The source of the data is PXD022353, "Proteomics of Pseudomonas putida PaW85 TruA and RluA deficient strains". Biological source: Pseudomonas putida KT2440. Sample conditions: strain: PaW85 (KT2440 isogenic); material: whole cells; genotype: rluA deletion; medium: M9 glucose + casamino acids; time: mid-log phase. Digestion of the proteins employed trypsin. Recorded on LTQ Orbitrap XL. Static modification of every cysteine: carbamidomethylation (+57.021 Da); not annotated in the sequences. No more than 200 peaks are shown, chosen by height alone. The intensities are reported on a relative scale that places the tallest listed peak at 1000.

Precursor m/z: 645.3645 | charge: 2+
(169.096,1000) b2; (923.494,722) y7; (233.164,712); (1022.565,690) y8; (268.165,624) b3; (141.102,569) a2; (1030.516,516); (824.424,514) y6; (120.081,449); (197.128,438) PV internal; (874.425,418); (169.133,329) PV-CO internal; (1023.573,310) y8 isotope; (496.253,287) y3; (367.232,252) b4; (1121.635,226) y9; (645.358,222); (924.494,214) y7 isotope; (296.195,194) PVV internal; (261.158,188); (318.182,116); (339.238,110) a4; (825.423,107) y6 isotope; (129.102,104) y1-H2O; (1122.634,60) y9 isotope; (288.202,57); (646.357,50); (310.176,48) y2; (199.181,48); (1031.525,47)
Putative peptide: APVVVSQIWYK [99%]
Elemental formula: C63H96N14O15; Error: -2.7 ppm; Matched intensity: 71%; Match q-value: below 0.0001; From protein: Processin peptidase (PP_5112, Q88CR8); Protein positions: 49-59; Measured neutral mass: 1288.714 Da; Order taken from the database: A1-P2, S6-I8, Y10-K11